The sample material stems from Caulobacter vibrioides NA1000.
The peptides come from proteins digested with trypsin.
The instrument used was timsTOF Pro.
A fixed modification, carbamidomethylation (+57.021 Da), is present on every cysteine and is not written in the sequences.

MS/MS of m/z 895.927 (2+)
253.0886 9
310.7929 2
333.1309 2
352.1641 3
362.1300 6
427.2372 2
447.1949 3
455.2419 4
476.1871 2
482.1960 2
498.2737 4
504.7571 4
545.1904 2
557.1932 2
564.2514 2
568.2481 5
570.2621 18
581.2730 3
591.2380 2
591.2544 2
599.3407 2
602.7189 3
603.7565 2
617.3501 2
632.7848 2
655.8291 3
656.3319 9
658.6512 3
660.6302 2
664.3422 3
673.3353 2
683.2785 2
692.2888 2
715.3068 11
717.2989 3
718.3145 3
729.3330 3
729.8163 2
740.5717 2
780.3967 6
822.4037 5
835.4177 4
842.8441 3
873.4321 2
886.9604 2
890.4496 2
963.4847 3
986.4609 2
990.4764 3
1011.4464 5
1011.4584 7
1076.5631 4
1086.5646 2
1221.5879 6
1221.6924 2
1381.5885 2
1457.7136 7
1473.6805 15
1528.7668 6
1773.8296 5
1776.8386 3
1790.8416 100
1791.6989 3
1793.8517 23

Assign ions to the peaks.
715.3068 y6
1011.4584 y9
1221.5879 y11
1473.6805 y13
455.2419 b4
570.2621 b5
780.3967 b7
1076.5631 b10
655.8291 b12^2+
1457.7136 b13
1528.7668 b14
822.4037 b15^2+
1790.8416 prec
352.1641 internal-VHD
568.2481 internal-PHFAD

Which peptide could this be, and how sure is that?
FAVHDPLPAQPHFADE, 99%

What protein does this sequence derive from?
N-succinylarginine dihydrolase 2 (astB2, Q9A7W1), residues 160 to 175.

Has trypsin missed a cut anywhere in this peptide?
Missed sites: 0.

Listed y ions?
y6, y9, y11 and y13.

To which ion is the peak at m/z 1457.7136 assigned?
The annotation at m/z 1457.7136 is b13, which stands for the first 13 residues (FAVHDPLPAQPHF), charge 1+.